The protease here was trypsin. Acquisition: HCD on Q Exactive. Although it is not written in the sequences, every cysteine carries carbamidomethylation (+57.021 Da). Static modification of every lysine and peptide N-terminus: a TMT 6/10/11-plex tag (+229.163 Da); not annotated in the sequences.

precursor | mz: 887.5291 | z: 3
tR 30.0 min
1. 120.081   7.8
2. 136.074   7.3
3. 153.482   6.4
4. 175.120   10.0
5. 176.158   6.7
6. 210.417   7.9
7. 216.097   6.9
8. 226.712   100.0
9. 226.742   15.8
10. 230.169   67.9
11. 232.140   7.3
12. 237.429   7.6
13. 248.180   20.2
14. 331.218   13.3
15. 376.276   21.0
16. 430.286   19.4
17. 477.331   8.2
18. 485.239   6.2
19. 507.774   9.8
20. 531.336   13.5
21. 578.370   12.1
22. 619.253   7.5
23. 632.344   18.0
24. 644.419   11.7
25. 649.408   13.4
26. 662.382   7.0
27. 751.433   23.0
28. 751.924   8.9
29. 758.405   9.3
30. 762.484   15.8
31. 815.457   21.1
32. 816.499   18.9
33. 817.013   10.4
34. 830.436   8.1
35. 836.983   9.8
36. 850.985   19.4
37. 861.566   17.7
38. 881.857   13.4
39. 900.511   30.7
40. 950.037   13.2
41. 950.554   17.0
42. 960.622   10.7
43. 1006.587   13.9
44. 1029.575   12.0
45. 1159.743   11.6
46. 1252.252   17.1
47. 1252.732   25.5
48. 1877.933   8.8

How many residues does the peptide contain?
19 residues in total.

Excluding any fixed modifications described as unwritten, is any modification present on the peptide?
Nope.

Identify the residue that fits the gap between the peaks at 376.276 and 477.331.
gap=101.055; residue=threonine (T); residue mass=101.048

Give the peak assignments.
230.169 tag ion
331.218 b1
376.276 y1
430.286 b2
477.331 y2
531.336 b3
578.370 y3
644.419 b4
649.408 y4
751.433 b10(2+)
751.924 b10(2+) isotope
762.484 y5
815.457 b11(2+)
816.499 y11(2+)
817.013 y11(2+) isotope
850.985 b12(2+)
861.566 y6
881.857 precursor-17(3+)
900.511 b13(2+)
950.037 b14(2+)
950.554 b14(2+) isotope
960.622 y7
1006.587 b15(2+)
1029.575 b8
1159.743 y9

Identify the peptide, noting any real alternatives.
1. TVTIQAADKDQAVVLATTK: 99%

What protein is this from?
Large ribosomal subunit protein eL28z (RPL28A, O82204), residues 56 to 74.

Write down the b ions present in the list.
b1, b2, b3, b4, b8, b10, b11, b12, b13, b14 and b15.